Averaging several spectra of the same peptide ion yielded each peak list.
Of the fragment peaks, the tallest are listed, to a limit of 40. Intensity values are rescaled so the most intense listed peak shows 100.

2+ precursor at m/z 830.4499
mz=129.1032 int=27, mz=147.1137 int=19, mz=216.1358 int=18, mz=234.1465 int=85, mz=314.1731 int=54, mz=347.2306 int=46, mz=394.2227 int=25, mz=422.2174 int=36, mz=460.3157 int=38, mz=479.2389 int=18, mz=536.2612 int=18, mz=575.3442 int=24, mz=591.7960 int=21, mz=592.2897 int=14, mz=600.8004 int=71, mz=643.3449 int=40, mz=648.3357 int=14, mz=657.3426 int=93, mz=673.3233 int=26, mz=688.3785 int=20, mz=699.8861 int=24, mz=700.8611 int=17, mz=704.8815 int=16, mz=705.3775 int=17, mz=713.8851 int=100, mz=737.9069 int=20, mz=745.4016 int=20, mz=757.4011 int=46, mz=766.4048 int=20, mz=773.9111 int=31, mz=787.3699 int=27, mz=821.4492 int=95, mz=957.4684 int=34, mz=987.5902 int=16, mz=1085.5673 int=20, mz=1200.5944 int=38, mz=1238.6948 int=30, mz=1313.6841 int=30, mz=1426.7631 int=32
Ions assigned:
713.89 → b15 2+
821.45 → precursor-H2O 2+
657.34 → b14 2+
234.15 → y2
600.80 → b13 2+
347.23 → y3
757.40 → b16 2+
460.32 → y4
1200.59 → b13
422.22 → b5
957.47 → b11
1426.76 → b15
773.91 → y16 2+
1238.69 → y12
1313.68 → b14
787.37 → b9
129.10 → y1-H2O
673.32 → b8
394.22 → a5
575.34 → y5
591.80 → b13-H2O 2+
745.40 → y15 2+
688.38 → y13 2+
1085.57 → b12
147.11 → y1
479.24 → b6
216.14 → y2-H2O
536.26 → b7
705.38 → b15-NH3 2+
704.88 → b15-H2O 2+
987.59 → y9
592.29 → b13-NH3 2+
648.34 → b14-H2O 2+
Peptide: LGGGHGGHNGLKDIISK
Match confidence: high
Elemental formula: C71H118N24O22; Source protein: Peptidyl-tRNA hydrolase (pth, P0A7D1); Order taken from the database: G10-L11

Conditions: Origin (species): Escherichia coli. Fragmentation used: HCD.